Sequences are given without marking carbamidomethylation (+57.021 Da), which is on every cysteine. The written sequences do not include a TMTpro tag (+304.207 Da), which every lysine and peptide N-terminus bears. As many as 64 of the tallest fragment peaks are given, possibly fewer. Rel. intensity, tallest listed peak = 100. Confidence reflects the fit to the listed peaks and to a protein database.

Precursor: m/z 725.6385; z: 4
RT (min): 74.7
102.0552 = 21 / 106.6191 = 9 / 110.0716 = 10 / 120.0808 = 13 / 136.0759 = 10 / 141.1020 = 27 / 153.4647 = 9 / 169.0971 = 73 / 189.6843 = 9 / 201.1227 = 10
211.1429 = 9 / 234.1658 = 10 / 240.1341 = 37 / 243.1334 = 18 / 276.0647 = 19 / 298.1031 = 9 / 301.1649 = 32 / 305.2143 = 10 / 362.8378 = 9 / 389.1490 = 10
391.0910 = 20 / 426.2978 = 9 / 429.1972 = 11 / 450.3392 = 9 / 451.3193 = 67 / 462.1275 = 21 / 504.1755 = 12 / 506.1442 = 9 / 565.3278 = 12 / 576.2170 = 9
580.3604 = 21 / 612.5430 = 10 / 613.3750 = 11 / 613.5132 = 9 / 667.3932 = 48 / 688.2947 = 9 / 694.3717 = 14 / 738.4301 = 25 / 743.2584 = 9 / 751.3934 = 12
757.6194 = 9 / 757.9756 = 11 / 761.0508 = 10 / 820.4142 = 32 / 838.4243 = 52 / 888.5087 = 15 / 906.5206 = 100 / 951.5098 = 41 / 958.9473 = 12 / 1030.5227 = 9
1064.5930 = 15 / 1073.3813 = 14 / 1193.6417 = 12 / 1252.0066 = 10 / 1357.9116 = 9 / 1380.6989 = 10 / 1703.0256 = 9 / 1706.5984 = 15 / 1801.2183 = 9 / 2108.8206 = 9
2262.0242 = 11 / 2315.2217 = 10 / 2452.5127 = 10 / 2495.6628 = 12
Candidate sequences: {"PYEGSILEADCDILIPAASEK": "almost certain, 99%"}
Formula: C116[13C]14H209N25[15N]4O42S
Monoisotopic mass: 2898.5182 Da
Bond coverage: 12 of 20
Protein: Glutamate dehydrogenase 1, mitochondrial (GLUD1, P00367)
Position in protein: 366-386
Precursor neutral mass: 2898.525 Da
Identified fragments: imm E 102.0552, imm Y 136.0759, int. PA-CO 141.1020, int. PA 169.0971, int. SI 201.1227, int. IP 211.1429, int. PAA 240.1341, int. LE 243.1334, int. DC 276.0647, whole tag 305.2143, int. CDI 389.1490, int. DCD 391.0910, int. LEAD 429.1972, y_1 451.3193, int. ADCD 462.1275, int. DCDI 504.1755, b_2 565.3278, y_2 580.3604, y_3 667.3932, b_3 694.3717, y_4 738.4301, b_4 751.3934, b_5-H2O 820.4142, b_5 838.4243, y_6-H2O 888.5087, y_6 906.5206, b_6 951.5098, b_7 1064.5930, b_8 1193.6417

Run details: The sample material stems from Homo sapiens. Recorded for this sample: run type: fraction series; extract: whole proteome (no phospho-enrichment); tmt channels: vehicle (DMSO) or ALK inhibitor (AL1), monoculture or coculture with fibroblasts, 4 replicates each; fraction: 11. Proteolytic enzyme: trypsin. Recorded with HCD fragmentation (instrument: Q Exactive).